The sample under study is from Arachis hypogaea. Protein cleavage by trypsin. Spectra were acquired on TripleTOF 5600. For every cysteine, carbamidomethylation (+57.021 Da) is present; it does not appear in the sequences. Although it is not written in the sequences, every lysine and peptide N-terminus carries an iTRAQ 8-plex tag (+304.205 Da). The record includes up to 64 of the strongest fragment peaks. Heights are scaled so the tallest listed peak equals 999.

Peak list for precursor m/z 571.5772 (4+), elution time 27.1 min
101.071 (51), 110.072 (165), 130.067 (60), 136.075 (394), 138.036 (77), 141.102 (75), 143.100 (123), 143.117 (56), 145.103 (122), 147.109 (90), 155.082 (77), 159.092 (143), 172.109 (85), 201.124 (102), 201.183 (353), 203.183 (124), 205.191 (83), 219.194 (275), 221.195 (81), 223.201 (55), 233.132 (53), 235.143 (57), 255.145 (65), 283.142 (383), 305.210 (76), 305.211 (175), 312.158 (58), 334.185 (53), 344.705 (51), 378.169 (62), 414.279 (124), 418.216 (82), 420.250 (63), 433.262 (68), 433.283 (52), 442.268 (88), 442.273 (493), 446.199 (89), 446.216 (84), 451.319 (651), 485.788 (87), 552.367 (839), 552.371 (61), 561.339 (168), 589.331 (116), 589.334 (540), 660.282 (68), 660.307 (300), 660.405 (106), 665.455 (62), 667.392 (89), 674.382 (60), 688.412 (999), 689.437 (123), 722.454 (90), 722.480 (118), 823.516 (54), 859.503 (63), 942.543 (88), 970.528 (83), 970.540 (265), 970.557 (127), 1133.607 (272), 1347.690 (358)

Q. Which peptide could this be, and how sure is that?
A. HFVPGQYVDITGITK, 0.99

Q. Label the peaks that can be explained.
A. 101.071 Imm-Q | 110.072 Imm-H | 136.075 Imm-Y | 155.082 internal-PG | 283.142 internal-PGQ | 305.211 cleaved tag | 344.705 b3^2+ | 378.169 internal-YVD | 414.279 a1 | 442.273 b1 | 451.319 y1 | 552.367 y2 | 561.339 a2 | 589.334 b2 | 660.405 a3 | 665.455 y3 | 688.412 b3 | 722.480 y4 | 823.516 y5 | 942.543 a6 | 970.540 b6 | 1133.607 b7 | 1347.690 b9